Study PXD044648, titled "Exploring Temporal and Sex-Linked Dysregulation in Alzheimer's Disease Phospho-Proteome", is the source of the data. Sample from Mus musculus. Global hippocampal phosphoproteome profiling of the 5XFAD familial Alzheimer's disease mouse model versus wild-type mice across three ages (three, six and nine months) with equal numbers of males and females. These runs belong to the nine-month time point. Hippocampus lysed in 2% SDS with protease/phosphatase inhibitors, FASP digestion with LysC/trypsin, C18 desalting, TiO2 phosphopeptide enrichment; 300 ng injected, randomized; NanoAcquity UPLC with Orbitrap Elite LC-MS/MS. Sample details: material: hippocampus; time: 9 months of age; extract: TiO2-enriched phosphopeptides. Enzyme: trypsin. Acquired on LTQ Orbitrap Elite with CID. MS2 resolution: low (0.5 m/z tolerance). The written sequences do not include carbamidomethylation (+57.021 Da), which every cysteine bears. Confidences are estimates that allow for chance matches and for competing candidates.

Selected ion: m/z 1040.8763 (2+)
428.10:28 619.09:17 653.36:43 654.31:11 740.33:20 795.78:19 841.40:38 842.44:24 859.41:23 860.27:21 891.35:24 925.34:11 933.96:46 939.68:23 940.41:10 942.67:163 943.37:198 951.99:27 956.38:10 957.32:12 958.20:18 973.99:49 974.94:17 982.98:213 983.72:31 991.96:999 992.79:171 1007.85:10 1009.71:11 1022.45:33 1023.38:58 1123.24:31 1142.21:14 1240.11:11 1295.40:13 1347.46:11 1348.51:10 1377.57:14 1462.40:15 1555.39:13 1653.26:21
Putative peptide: AMGDEDS[Phospho]GDS[Phospho]DTSPKPSPK 75% or AMGDEDS[Phospho]GDSDTS[Phospho]PKPSPK 20%
The doubt is over which residue is modified.
Protein match: Disks large-associated protein 1 (Dlgap1, Q9D415); Protein's organism: Mus musculus
Fragment ions (first sequence): {"y4": 428.10, "y6": 653.36, "y7": 740.33, "y8": 841.40, "y17^2": 939.68, "b6": 619.09, "b9": 958.20, "b15": 1653.26, "b11-H3PO4": 1142.21, "b15-H3PO4": 1555.39, "parent-H3PO4^2": 991.96, "y6 isotope": 654.31, "y8 isotope": 842.44}